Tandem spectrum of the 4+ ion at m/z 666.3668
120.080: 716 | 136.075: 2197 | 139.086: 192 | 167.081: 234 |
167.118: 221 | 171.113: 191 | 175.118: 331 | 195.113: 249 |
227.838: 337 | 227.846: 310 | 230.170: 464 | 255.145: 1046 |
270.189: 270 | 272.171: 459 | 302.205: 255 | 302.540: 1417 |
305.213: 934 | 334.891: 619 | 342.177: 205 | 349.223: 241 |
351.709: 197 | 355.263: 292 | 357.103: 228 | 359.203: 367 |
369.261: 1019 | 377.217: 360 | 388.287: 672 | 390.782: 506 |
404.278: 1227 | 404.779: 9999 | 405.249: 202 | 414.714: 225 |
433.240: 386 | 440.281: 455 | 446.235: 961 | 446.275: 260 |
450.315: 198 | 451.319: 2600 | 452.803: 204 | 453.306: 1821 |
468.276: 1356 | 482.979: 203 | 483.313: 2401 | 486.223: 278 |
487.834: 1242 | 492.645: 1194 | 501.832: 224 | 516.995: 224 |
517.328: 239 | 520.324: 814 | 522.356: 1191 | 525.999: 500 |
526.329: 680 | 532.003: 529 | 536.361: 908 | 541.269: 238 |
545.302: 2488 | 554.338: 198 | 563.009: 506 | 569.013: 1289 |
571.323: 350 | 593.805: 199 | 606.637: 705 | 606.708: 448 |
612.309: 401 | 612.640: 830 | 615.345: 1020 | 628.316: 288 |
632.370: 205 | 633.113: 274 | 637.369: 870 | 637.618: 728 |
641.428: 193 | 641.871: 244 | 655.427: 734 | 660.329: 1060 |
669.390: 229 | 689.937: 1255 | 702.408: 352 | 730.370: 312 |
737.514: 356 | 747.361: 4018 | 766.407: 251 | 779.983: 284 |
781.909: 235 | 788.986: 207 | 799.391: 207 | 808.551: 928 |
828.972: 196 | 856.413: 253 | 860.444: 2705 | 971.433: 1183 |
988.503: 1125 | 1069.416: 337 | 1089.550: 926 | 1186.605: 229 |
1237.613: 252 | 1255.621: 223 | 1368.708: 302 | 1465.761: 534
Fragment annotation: 175.118 y1+ | 272.171 y2+ | 359.203 y3+ | 446.235 y4+ | 545.302 y5+ | 660.329 y6+ | 747.361 y7+ | 860.444 y8+ | 988.503 y9+ | 1089.550 y10+ | 1186.605 y11+ | 593.805 y11++ | 737.514 b1+ | 369.261 b1++ | 808.551 b2+ | 404.779 b2++ | 453.306 b3++ | 501.832 b4++ | 655.427 b7++ | 255.145 y2-NH3+ | 342.177 y3-NH3+ | 1255.621 y12-H3PO4+ | 628.316 y12-H3PO4++ | 1368.708 y13-H3PO4+ | 1465.761 y14-H3PO4+ | 781.909 y15-H3PO4++ | 689.937 b8-H3PO4++ | 788.986 b10-H3PO4++ | 828.972 b10-H2O++ | 641.871 precursor-H3PO4++++ | 167.118 int. PP-CO | 195.113 int. PP | 405.249 int. PPPI | 305.213 tag ion
Best candidate: [TMTpro]-K[TMTpro]APPPPIS[Phospho]PTQLSDVSSPR 99%
Mods: a TMTpro tag on the N-terminus, a TMTpro tag on K1 and phosphorylation on S8
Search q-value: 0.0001
Protein: Ankycorbin (RAI14, Q9P0K7)
Residues: 274-292

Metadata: The sample under study is from Homo sapiens. Sample details: method: TMTpro 18-plex, Orbitrap HCD MS2. Proteolysis: trypsin. The data were collected using HCD fragmentation.